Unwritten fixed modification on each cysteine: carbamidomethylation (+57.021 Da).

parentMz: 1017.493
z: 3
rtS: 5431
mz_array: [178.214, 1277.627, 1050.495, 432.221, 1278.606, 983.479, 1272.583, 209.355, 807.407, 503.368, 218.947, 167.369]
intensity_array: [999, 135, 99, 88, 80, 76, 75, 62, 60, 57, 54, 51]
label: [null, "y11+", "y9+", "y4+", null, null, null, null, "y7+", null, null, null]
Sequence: VVCRDPTQDAEFLK[+114.0429]NLNEFLDAEGR, possible
Observed mass: 3049.457 Da

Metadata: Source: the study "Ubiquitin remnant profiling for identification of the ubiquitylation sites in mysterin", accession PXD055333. The sample comes from Homo sapiens. Recorded for this sample: strain: HEK293T; material: cells; genotype: mysterin RING finger and ATPase mutant (H4014N/K2426A/K2775A) overexpression; extract: K-ε-GG ubiquitin remnant peptide enrichment. Proteolytic enzyme: trypsin. The instrument in this experiment was Orbitrap Fusion Lumos; ions were fragmented by HCD.